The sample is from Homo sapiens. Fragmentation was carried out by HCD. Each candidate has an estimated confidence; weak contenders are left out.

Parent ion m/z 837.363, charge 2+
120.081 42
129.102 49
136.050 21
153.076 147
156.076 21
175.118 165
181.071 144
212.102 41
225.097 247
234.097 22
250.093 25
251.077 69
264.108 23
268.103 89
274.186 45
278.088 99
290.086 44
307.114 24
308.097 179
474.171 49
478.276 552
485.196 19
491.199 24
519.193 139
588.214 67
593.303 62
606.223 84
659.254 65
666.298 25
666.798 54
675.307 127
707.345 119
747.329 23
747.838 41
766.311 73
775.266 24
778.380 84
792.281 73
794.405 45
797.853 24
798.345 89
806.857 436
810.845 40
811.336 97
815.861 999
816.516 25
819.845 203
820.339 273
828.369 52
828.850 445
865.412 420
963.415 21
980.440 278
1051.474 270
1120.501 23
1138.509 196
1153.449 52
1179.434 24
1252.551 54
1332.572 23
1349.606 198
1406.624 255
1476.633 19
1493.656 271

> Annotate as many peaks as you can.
{"Imm-F": 120.081, "a1": 153.076, "y1": 175.118, "b1": 181.071, "internal PN": 212.102, "b2-18": 250.093, "b2": 268.103, "y2": 274.186, "b3-18": 307.114, "y4": 478.276, "internal PNSAD": 485.196, "b5-17": 519.193, "y5": 593.303, "b6-17": 606.223, "y13-18^2": 666.298, "y13-17^2": 666.798, "y13^2": 675.307, "y6": 707.345, "y15^2": 747.329, "y7": 778.380, "b8-17": 792.281, "p-17^2": 828.850, "y8": 865.412, "y9-17": 963.415, "y9": 980.440, "y10": 1051.474, "y11-18": 1120.501, "y11": 1138.509, "b12-17": 1179.434, "y12": 1252.551, "y13-17": 1332.572, "y13": 1349.606, "y14": 1406.624, "y15-17": 1476.633, "y15": 1493.656}

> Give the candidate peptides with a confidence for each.
[Carbamyl]-HSGPNSADSANDGFVR
Certainty: 99%

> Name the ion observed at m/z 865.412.
m/z 865.412 is labelled y8, which refers to the last 8 residues (SANDGFVR), charge 1+.

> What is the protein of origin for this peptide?
Heterogeneous nuclear ribonucleoprotein F (HNRNPF, P52597), residues 99 to 114.